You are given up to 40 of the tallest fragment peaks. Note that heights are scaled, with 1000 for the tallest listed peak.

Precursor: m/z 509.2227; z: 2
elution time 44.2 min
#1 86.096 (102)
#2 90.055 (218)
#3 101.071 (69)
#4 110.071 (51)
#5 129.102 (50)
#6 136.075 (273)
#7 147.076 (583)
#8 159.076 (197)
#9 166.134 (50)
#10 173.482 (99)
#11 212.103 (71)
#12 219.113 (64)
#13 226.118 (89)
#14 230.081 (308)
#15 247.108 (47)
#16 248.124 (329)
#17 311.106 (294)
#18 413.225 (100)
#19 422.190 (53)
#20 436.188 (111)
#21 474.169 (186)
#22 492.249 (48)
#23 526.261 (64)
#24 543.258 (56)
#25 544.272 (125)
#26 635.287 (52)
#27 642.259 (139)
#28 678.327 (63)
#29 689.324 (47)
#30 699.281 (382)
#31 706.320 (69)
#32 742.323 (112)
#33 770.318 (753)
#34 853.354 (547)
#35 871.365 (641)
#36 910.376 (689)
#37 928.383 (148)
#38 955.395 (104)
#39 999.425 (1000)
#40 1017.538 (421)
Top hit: YM[Oxidation]YPAGATGA (99%)
Modifications: oxidation on M2 | Formula: C45H64N10O15S | Precursor error: +3.5 ppm | Intensity explained: 68% | Backbone bonds with an ion: 7 of 9 | Residues the ladder does not order: Y1-M2, P4-A5
Assigned peaks:
mz,ion
90.055,y1 +A
147.076,y2 +G
248.124,y3 +T
544.272,y7
311.106,b2 +YM[Oxidation]
474.169,b3 +Y
642.259,b5 +PA
699.281,b6 +G
770.318,b7 +A
871.365,b8 +T
928.383,b9 +G
526.261,y7-H2O
689.324,y8-H2O
247.108,b2-CH4SO
635.287,b6-CH4SO
706.320,b7-CH4SO
853.354,b8-H2O
910.376,b9-H2O
742.323,a7
159.076,int. TG
226.118,int. PAG
136.075,Imm-Y

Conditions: Species of origin: Homo sapiens. Sample conditions: run type: fraction series; strain: SK-N-MC expressing HLA-A*02:01; material: cells; health: Ewing sarcoma; treatment: untreated; extract: HLA class I peptides (bb7.2 immunoprecipitation); fraction: 3. Note that the peptides were measured with no protease digestion. Measured on Orbitrap Fusion.